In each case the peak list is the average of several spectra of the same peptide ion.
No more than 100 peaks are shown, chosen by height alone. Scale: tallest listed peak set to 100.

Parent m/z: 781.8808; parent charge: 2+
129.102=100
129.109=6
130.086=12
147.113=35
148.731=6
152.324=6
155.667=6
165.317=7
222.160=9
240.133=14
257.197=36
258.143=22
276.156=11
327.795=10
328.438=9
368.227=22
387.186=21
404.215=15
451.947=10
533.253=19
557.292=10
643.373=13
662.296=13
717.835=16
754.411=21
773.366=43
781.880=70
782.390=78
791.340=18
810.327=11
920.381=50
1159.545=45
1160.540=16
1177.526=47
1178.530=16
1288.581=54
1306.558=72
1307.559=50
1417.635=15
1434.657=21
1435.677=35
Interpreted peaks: 129.102: y1-H2O, 130.086: y1-NH3, 147.113: y1, 257.197: b2, 258.143: y2-H2O, 276.156: y2, 368.227: b3-H2O, 387.186: y3-NH3, 404.215: y3, 533.253: y4, 643.373: b5, 662.296: y5, 717.835: y11²⁺, 754.411: b6-H2O, 773.366: parent-NH3²⁺, 781.880: parent²⁺, 782.390: parent²⁺+i, 791.340: y6, 920.381: y7, 1159.545: b9, 1160.540: b9+i, 1177.526: y9, 1178.530: y9+i, 1306.558: y10, 1307.559: y10+i, 1417.635: y11-NH3, 1434.657: y11, 1435.677: y11+i
Rank 1: KKEEKEEEEQEK - firm, 99%
Monoisotopic mass: 1561.7471 Da; Matched intensity: 85%

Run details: The origin of the sample is Mus musculus. Fragmentation technique: HCD.